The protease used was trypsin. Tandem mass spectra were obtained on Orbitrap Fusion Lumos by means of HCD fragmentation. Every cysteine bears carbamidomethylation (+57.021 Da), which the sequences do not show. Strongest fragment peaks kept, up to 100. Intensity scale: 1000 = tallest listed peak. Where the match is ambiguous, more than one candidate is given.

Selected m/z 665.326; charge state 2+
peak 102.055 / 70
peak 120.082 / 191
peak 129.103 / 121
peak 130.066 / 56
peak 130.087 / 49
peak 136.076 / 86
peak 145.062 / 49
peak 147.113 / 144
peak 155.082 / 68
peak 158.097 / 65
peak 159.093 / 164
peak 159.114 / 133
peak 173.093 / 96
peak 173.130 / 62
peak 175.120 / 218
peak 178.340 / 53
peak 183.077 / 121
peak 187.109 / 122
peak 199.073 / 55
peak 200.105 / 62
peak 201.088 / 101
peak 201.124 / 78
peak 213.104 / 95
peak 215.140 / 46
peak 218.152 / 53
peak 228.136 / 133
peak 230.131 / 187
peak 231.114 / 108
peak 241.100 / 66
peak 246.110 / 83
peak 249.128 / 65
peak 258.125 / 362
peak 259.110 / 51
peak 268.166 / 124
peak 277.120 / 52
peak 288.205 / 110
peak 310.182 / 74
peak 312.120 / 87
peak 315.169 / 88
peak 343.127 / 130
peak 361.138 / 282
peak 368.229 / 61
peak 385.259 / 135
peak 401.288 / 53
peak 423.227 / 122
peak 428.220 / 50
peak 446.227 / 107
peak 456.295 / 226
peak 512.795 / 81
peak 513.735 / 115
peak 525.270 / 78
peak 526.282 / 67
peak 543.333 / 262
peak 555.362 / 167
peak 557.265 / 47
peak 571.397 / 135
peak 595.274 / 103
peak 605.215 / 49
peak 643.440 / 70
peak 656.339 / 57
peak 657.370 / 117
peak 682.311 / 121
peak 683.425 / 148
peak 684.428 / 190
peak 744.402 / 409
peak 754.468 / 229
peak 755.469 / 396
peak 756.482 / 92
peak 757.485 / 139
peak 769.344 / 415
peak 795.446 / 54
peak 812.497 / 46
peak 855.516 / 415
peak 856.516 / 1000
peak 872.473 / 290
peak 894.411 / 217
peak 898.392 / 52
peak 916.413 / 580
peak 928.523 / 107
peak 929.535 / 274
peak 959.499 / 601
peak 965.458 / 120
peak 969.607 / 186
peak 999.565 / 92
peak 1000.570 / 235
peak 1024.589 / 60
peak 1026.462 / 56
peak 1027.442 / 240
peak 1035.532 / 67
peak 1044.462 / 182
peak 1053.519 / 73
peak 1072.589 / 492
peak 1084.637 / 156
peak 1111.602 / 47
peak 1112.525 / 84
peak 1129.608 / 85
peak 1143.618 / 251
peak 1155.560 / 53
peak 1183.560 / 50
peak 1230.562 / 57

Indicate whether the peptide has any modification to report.
Yes. To report: deamidation on Q11.

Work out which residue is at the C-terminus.
That is lysine (K).

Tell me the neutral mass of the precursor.
1328.637 Da [(m/z − 1.00728) × 2].

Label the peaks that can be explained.
147.113: y1 +K, 423.227: y3 +FQ[Deamidated], 595.274: y5 +GD, 682.311: y6 +S, 769.344: y7 +S, 916.413: y8 +F, 1044.462: y9 +Q, 1230.562: y11 +SV, 187.109: b2 +VS, 129.103: y1-H2O, 130.087: y1-NH3, 898.392: y8-H2O, 1026.462: y9-H2O, 1027.442: y9-NH3, 513.735: y9-H2O++, 268.166: b3-H2O, 159.114: a2, 120.082: imm. F

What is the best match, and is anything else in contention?
#1 VSVQFSSGDFQ[Deamidated]K, probability 0.98

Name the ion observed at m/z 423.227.
Identity of m/z 423.227: y3 - the last 3 residues (FQK), charge 1+.

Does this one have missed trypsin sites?
None present.